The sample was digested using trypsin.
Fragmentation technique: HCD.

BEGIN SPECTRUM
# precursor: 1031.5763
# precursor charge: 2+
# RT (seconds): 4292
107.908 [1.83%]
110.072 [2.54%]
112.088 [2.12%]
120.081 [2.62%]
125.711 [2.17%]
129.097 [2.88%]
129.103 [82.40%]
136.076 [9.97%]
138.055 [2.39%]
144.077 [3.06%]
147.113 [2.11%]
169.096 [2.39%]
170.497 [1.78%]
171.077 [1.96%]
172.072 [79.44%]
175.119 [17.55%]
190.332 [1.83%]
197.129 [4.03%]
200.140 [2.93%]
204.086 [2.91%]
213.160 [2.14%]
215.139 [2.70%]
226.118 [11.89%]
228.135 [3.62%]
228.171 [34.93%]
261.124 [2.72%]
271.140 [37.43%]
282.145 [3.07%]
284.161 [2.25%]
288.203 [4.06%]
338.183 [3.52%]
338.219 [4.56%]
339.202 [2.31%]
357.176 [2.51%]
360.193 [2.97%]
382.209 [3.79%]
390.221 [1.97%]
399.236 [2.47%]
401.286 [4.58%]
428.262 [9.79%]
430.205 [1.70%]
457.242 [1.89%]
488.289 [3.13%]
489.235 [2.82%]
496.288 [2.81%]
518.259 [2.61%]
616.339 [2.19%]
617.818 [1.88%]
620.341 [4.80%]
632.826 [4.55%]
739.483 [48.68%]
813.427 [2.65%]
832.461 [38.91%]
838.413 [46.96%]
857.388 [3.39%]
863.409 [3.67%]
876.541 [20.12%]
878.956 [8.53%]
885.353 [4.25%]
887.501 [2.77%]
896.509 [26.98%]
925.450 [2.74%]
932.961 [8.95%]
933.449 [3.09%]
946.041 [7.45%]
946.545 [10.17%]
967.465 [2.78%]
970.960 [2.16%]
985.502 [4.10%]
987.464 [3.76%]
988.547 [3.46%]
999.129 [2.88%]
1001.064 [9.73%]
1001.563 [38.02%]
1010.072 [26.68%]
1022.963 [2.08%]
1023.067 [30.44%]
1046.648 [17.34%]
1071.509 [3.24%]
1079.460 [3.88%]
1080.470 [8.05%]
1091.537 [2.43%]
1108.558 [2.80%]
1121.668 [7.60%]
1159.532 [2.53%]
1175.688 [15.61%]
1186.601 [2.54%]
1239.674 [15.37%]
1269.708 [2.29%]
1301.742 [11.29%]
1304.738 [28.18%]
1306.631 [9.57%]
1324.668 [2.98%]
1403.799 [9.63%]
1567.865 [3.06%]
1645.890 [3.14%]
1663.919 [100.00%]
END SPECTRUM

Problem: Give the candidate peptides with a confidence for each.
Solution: (+43.01)-QVKPYVEEGLHPQIIIR
Confidence: near certain, 99%

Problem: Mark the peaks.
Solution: immonium H = 110.072, immonium R-NH3 = 112.088, immonium Y = 136.076, a1 = 144.077, b1 = 172.072, y1 = 175.119, internal-PQ = 226.118, internal-VK = 228.171, internal-PY = 261.124, b2 = 271.140, y2 = 288.203, internal-PQI = 339.202, internal-PYV = 360.193, b3-NH3 = 382.209, b3 = 399.236, y3 = 401.286, internal-VKPY = 488.289, internal-PYVE = 489.235, b4 = 496.288, y6 = 739.483, y14(2+) = 832.461, y7 = 876.541, y15-H2O(2+) = 887.501, y15(2+) = 896.509, y16(2+) = 946.041, y16(2+)+i = 946.545, prec-NH3(2+) = 1023.067, y9 = 1046.648, y10 = 1175.688, b10 = 1186.601, y11 = 1304.738, b11-NH3 = 1306.631, y12 = 1403.799, y14 = 1663.919

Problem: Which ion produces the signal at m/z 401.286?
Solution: The peak at m/z 401.286 belongs to y3, i.e. the last 3 residues (IIR), charge 1+.

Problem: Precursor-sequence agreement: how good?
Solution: theoretical_mz=1031.5758; error=+0.5 ppm.

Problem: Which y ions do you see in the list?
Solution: y1, y2, y3, y6, y7, y9, y10, y11, y12, y14, y15 and y16.